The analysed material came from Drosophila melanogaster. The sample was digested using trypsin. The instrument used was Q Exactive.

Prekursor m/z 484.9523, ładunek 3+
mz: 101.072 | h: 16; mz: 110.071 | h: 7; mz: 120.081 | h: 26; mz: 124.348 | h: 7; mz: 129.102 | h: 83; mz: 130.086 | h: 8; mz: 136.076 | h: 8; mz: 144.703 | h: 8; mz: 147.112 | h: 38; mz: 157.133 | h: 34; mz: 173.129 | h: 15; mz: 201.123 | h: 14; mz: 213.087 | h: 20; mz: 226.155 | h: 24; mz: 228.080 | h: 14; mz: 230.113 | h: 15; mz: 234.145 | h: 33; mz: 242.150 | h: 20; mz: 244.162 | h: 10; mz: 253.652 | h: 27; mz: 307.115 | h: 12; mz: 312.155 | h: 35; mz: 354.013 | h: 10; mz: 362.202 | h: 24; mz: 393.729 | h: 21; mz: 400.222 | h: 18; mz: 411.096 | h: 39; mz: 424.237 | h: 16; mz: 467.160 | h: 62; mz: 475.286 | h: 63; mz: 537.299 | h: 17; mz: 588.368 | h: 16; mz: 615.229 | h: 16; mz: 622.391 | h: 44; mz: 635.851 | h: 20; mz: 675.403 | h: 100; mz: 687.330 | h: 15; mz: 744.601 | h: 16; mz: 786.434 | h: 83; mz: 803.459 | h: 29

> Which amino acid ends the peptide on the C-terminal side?
K (lysine).

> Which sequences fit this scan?
#1 PKPDVLQSILQSK [very high]

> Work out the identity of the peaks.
{"147.112": "y1+ +K", "234.145": "y2+ +S", "362.202": "y3+ +Q", "475.286": "y4+ +L", "588.368": "y5+ +I", "675.403": "y6+ +S", "803.459": "y7+ +Q", "226.155": "b2+ +PK", "537.299": "b5+ +PDV", "129.102": "y1-H2O+", "130.086": "y1-NH3+", "786.434": "y7-NH3+", "424.237": "b8-H2O++", "173.129": "int. SI-CO", "201.123": "int. SI", "213.087": "int. PD", "242.150": "int. LQ", "312.155": "int. PDV", "101.072": "Imm-Q"}

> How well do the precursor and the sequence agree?
By calculation the m/z is 484.9522, which means an error of +0.2 ppm.

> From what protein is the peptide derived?
Dynein axonemal heavy chain 7 (Dhc36C, A0A6H2EJG3), residues 36 to 48.